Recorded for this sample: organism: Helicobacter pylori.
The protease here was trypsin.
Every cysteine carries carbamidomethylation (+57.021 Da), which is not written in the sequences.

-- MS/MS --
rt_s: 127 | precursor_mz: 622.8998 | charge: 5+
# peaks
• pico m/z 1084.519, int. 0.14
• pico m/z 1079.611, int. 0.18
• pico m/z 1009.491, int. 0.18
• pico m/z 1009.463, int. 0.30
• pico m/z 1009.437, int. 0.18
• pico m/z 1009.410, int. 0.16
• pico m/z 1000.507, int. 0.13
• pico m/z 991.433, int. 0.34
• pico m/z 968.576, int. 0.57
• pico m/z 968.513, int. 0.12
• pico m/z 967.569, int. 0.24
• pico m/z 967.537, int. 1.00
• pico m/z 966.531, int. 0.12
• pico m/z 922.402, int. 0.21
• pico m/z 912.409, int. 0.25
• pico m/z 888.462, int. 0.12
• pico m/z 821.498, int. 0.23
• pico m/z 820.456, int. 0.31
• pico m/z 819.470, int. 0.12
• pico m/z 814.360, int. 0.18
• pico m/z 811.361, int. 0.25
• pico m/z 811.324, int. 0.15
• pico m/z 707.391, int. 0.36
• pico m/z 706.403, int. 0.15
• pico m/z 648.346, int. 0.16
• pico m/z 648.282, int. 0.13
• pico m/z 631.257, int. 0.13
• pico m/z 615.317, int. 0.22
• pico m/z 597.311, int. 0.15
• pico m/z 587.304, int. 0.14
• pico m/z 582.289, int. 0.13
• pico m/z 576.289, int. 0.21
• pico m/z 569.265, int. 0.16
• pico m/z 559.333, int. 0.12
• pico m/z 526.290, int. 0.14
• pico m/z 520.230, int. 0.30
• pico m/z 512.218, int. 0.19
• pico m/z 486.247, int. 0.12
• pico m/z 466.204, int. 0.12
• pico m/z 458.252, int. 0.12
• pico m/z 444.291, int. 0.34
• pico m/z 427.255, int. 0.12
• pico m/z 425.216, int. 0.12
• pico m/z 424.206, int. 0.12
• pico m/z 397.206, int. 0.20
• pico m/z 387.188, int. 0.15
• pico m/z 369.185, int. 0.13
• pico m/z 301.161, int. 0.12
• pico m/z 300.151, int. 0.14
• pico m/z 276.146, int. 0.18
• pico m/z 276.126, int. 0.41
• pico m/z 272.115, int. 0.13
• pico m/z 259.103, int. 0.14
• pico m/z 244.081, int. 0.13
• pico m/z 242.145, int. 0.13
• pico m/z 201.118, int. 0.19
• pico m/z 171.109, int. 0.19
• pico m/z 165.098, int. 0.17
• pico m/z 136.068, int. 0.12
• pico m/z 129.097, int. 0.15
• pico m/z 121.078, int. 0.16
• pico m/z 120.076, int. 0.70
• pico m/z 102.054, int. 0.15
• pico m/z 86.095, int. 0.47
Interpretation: IGESVFTTAIQICTHLGCIPTYQDEEK
Probability: 90%
Competing matches: n/a
Mods: only the fixed ones; Precursor mass error: -3.5 ppm; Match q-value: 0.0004
Peak assignments: immonium L/I at 86.095; immonium E at 102.054; b2 at 171.109; y2 at 276.146; b3 at 300.151; b4-H2O at 369.185; b4 at 387.188; a5 at 458.252; b5 at 486.247; internal-ICTH at 512.218; y4 at 520.230; b6-H2O at 615.317; y5-NH3 at 631.257; y5 at 648.282; y6 at 811.361; b9-H2O at 888.462; y7 at 912.409; y8-H2O at 991.433; y8 at 1009.437